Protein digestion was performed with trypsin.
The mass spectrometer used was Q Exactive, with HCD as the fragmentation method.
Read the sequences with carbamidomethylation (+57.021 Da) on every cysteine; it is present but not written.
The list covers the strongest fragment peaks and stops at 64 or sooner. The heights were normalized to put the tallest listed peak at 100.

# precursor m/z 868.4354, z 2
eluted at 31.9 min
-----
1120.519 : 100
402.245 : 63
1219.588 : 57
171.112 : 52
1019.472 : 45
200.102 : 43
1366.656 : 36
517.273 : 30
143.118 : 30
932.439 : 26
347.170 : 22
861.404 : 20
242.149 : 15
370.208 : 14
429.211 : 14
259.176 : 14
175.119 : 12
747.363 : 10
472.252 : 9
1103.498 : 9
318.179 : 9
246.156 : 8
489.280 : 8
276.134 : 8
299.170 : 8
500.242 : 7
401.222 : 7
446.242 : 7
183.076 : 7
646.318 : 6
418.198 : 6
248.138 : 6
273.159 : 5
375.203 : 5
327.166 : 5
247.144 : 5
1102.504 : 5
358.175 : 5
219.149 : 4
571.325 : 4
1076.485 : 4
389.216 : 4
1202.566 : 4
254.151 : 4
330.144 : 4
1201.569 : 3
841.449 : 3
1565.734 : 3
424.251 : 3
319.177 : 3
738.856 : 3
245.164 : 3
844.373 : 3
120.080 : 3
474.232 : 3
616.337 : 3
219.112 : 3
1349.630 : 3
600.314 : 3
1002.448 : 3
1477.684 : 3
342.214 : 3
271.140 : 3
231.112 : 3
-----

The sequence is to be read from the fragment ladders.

With a charge of 2+, the precursor at m/z 868.4354 amounts to 1734.856 Da as a neutral molecule.

For the y series, read from the C-terminus and start from water plus a proton (19.018):
y1 175.119: +156.101 = R
y2 246.156: +71.037 = A
y? 402.245: +156.089 = a gap consistent with R, or G + V
y? 646.318: +244.073 = a gap consistent with D + E, or M(+15.99) + P
y? 747.363: +101.045 = T
y? 861.404: +114.041 = N
y? 932.439: +71.035 = A
y? 1019.472: +87.033 = S
y? 1120.519: +101.047 = T
y? 1366.656: +246.137 = a gap consistent with F + V
From the final y ion to the full peptide (MH+): 369.21 = unidentified residues

For the b series, read from the N-terminus and start from a proton (1.007):
b2 171.112: +170.105 = a gap consistent with A + V, or G + L/I
b3 242.149: +71.037 = A
b4 370.208: +128.059 = Q
b5 517.273: +147.065 = F
b? 1219.588: +702.315 = unidentified residues

Given the precursor mass, the b ion at 517.273 and the y ion at 1120.519 break bonds that are 99.08 apart: V
Given the precursor mass, the b ion at 1219.588 and the y ion at 646.318 break bonds that are 129.04 apart: E
Given the precursor mass, the b ion at 1219.588 and the y ion at 402.245 break bonds that are 115.04 apart: D

These steps get as far as [gap 170.105]AQFVTSANTED[gap 156.089]AR, leaving the gaps open.

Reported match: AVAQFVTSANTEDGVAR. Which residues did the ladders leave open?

170.105: AV, 170.106 by calculation
156.089: GV, 156.090 by calculation
Peptide mass: 1734.854 Da (calculated).

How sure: secure, 99%
Peak identities: y_11 (1120.519) | y_4 (402.245) | b_12 (1219.588) | b_2 (171.112) | y_10 (1019.472) | AQ internal (200.102) | y_13 (1366.656) | b_5 (517.273) | a_2 (143.118) | y_9 (932.439) | AQF internal (347.170) | y_8 (861.404) | b_3 (242.149) | b_4 (370.208) | y_1 (175.119) | y_7 (747.363) | y_11-NH3 (1103.498) | y_2 (246.156) | a_5 (489.280) | QF internal (276.134) | VAQ internal (299.170) | VAQF internal (446.242) | y_6 (646.318) | QF-CO internal (248.138) | QFV internal (375.203) | FV internal (247.144) | y_11-H2O (1102.504) | FV-CO internal (219.149) | b_12-NH3 (1202.566) | y_14-H2O++ (738.856) | y_8-NH3 (844.373) | F immonium (120.080) | y_13-NH3 (1349.630) | y_10-NH3 (1002.448) | y_14-NH3 (1477.684) | a_4 (342.214)